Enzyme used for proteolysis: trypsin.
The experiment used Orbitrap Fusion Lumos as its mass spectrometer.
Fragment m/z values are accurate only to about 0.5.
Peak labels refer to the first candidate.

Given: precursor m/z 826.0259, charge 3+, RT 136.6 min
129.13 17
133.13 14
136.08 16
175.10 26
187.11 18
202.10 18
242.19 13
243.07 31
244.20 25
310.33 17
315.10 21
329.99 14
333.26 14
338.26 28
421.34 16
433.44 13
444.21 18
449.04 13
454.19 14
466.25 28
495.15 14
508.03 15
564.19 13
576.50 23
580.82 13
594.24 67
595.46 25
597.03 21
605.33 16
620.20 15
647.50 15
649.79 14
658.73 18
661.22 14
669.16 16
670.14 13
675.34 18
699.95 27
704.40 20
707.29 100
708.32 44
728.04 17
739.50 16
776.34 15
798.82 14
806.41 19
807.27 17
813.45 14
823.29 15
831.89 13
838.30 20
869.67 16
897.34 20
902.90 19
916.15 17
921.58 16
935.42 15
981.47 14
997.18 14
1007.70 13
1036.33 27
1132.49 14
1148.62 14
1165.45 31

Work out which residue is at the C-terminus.
Arginine, symbol R.

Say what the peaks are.
y1 +R 175.10, y2 +Y 338.26, y3 +Q 466.25, y4 +Q 594.24, y5 +L 707.29, y6 +V 806.41, y7 +D 921.58, y8 +D 1036.33, y9 +E 1165.45, b2 +NS 202.10, b3 +L 315.10, b4 +E 444.21, y19-H3PO4(2+) 1132.49, imm(Y) 136.08, y5 isotope 708.32

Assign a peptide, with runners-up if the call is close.
NSLELELS(ph)DDDEDDVLQQYR
Certainty: 98%
Alternative assignments: none

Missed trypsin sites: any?
No missed cleavages.

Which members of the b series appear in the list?
b2, b3 and b4.

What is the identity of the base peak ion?
That's y5 at m/z 707.29, in other words the last 5 residues (LQQYR), charge 1+.

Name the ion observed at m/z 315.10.
At m/z 315.10 the ion is b3, which denotes the first 3 residues (NSL), charge 1+.